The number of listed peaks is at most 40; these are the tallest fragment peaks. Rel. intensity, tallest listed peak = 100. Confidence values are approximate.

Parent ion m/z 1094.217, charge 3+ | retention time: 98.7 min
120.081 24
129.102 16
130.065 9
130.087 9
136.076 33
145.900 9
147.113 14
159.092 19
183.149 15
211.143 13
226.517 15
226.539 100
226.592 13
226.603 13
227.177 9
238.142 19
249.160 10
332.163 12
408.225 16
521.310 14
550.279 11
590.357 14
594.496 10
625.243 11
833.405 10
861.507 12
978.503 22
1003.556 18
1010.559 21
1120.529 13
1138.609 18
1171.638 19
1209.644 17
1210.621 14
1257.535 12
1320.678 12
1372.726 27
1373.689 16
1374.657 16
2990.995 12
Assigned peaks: 147.113 is y1; 590.357 is y5; 861.507 is y8; 1138.609 is y10; 1209.644 is y11; 1372.726 is y12; 1003.556 is y18^2+; 625.243 is b6; 129.102 is y1-H2O; 130.087 is y1-NH3; 1257.535 is b12-H2O; 332.163 is internal PAY; 408.225 is internal PPVN; 521.310 is internal PPVNL; 120.081 is imm F; 136.076 is imm Y
First choice: SYESGTPAYFATPPVNLIYAYNASLTQLTK
Certainty: probable
Modifications: none
Monoisotopic mass: 3279.6340 Da
Observed mass: 3279.629 Da
Residues the ladder does not order: S1-T6, P7-T12, P13-I18, Y21-N22, A23-L25, T26-T29

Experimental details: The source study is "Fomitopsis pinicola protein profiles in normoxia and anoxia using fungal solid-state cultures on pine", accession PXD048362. organism=Fomitopsis pinicola. Protease: trypsin. MS instrument: Orbitrap Exploris 480.